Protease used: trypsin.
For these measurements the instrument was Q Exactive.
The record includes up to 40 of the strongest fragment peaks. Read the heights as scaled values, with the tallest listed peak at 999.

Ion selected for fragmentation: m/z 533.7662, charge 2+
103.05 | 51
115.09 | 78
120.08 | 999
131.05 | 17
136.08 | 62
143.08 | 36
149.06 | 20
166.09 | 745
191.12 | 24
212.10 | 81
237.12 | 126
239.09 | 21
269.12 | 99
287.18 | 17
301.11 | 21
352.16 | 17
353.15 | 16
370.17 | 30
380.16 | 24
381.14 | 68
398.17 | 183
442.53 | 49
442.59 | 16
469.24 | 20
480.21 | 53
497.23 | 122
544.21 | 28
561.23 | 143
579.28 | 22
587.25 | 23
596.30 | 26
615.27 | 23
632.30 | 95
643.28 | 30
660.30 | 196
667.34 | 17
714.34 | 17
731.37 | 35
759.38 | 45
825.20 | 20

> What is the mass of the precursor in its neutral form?
1065.518 Da. Working: subtract the proton mass 1.00728 from the m/z, then multiply by 2.

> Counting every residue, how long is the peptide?
10 residues in total.

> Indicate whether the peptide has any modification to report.
No modification to report.

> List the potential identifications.
YPNGEVVAAF
Probability: 0.99
Alternative assignments: n/a

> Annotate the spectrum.
120.08 F immonium; 166.09 y(1); 660.30 b(6); 398.17 internal PNGE; 561.23 b(5); 237.12 y(2); 497.23 internal PNGEV; 269.12 internal PNG; 212.10 internal PN; 115.09 internal AA-CO; 136.08 Y immonium; 759.38 b(7); 143.08 internal AA; 731.37 a(7); 643.28 b(6)-NH3; 544.21 b(5)-NH3; 301.11 internal NGE

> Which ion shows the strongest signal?
Assignment for m/z 120.08: F immonium, i.e. the immonium ion of phenylalanine.

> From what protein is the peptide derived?
Lipoprotein (HMPREF9195_02372, A0AA87NN64, Treponema medium), residues 258 to 267.

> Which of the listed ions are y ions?
y1 and y2.

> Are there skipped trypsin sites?
No site was missed.